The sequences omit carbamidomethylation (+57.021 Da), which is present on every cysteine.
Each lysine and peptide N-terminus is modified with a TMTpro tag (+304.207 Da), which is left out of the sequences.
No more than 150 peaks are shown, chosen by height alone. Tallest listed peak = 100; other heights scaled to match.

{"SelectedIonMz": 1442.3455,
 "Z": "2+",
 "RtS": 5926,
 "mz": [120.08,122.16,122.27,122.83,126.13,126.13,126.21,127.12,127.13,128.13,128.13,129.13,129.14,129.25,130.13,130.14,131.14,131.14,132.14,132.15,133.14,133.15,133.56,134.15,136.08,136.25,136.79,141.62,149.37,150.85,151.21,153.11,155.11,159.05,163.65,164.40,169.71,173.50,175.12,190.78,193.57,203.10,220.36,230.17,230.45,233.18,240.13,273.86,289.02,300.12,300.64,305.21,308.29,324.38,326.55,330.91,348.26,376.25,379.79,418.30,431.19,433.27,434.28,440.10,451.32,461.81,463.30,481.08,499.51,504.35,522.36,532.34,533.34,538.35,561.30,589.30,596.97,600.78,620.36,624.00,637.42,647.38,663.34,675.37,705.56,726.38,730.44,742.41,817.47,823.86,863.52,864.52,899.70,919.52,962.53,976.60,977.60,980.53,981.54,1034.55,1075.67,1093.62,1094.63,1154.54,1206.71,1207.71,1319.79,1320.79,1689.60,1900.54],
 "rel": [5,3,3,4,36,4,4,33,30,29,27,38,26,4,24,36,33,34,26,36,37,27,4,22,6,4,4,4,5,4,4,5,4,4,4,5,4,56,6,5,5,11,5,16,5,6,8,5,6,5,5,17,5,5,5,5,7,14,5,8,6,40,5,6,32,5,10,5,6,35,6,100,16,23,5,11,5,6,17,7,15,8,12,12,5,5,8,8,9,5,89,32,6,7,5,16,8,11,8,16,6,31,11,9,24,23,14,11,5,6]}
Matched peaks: 451.32: y1 +K, 538.35: y2 +S, 637.42: y3 +V, 863.52: y5 +PE, 976.60: y6 +L, 1075.67: y7 +V, 376.25: b1 +A, 433.27: b2 +G, 532.34: b3 +V, 730.44: b5 +PT, 817.47: b6 +S, 980.53: b7 +Y, 1093.62: b8 +L, 1206.71: b9 +L, 1319.79: b10 +I, 962.53: b7-18, 348.26: a1, 504.35: a3, 240.13: int(PAA), 589.30: int(PAASYV), 675.37: int(PTSYLL), 136.08: imm(Y), 305.21: intact tag, 126.13: reporter ion, 126.13: reporter ion, 127.12: reporter ion, 127.13: reporter ion, 128.13: reporter ion, 128.13: reporter ion, 129.13: reporter ion, 129.14: reporter ion, 130.13: reporter ion, 130.14: reporter ion, 131.14: reporter ion, 131.14: reporter ion, 132.14: reporter ion, 132.15: reporter ion, 133.14: reporter ion, 133.15: reporter ion, 134.15: reporter ion, 434.28: b2 isotope, 533.34: b3 isotope, 864.52: y5 isotope, 977.60: y6 isotope, 981.54: b7 isotope, 1094.63: b8 isotope, 1207.71: b9 isotope, 1320.79: b10 isotope
Match: AGVPTSYLLIPAASYVLPEVSK 99%
Modifications: only the fixed ones
Calculated monoisotopic mass: 2882.6654 Da
Mass error: +3.8 ppm
Explained intensity: 73%
Bonds covered: 15 of 21
Protein match: Translation initiation factor eIF2B subunit delta (Eif2b4, Q63186)
Organism: Rattus norvegicus
Precursor neutral mass: 2882.676 Da

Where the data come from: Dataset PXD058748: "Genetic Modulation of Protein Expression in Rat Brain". The sample was sourced from Rattus norvegicus. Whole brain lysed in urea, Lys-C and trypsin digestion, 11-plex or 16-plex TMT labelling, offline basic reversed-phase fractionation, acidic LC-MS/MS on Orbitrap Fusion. Experimental condition: material: whole brain. Protease for the digest: trypsin. Tandem mass spectra were obtained on Orbitrap Fusion by means of HCD fragmentation.